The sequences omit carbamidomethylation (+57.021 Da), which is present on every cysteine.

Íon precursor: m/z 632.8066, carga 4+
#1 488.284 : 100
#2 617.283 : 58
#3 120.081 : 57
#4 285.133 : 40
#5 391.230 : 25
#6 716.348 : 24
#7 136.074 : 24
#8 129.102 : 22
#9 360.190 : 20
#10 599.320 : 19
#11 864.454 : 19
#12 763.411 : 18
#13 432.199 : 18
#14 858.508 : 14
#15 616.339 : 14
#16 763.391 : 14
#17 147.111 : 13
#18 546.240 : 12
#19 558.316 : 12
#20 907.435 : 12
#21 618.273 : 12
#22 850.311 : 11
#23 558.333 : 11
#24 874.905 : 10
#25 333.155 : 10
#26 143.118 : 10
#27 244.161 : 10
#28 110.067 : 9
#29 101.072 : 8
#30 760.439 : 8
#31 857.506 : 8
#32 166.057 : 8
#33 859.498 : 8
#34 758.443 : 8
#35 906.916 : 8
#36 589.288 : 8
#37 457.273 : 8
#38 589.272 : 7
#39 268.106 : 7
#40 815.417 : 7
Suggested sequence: FHFNAVVTKQDM(ox)DDTFQPPFK (0.99)
Calculated mass: 2527.1842 Da
Precursor error: +5.2 ppm
Explained intensity: 70%
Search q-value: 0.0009
Neutral mass: 2527.197 Da
Order taken from the database: F1-H2, T8-D14, P19-F20
Peaks accounted for:
- y4+, 488.284
- b5+, 617.283
- F immonium, 120.081
- b2+, 285.133
- y3+, 391.230
- b6+, 716.348
- y1-H2O+, 129.102
- y5-NH3+, 599.320
- y7+, 864.454
- y6+, 763.411
- b3+, 432.199
- y5+, 616.339
- y1+, 147.111
- b4+, 546.240
- internal FNA, 333.155
- Q immonium, 101.072
- y15++, 906.916
- a5+, 589.288
- internal VTKQ, 457.273
- b15+++, 589.272
- b7+, 815.417

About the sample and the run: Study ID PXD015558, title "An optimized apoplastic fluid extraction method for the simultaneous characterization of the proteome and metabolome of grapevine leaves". The sample originates from Vitis vinifera. Conditions of this sample: material: leaf apoplastic fluid; extract: apoplastic proteins, methanol/ammonium acetate precipitated, in-gel trypsin digest. Peptides were produced with trypsin as the protease. Analysis was carried out on TripleTOF 6600.